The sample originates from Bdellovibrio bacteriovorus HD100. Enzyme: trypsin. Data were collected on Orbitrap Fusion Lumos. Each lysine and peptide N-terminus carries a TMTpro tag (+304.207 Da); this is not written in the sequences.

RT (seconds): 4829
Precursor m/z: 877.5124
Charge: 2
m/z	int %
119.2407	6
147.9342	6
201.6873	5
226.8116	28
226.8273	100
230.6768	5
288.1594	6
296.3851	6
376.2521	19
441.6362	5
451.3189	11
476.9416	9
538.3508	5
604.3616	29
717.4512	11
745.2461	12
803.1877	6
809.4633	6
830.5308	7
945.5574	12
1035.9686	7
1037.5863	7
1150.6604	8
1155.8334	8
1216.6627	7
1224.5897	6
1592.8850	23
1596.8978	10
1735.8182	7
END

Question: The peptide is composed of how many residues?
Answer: 11 amino acid residues.

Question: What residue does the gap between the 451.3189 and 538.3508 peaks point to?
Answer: The two peaks differ by 87.0319; this matches serine (S), residue mass 87.0320.

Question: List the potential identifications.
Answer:
* AIDLIDEAASK (confidence 0.99)

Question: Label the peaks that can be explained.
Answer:
mz,ion
376.2521,b1
451.3189,y1
538.3508,y2
604.3616,b3
717.4512,b4
809.4633,y5
830.5308,b5
945.5574,b6
1037.5863,y7
1150.6604,y8
1216.6627,b9

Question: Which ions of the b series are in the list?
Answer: b1, b3, b4, b5, b6 and b9.

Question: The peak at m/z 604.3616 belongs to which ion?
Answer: It is b3 at m/z 604.3616: the first 3 residues (AID), charge 1+.

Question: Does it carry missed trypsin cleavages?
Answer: No site was missed.

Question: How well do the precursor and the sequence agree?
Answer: Calculated m/z: 877.5132; error: -0.9 ppm.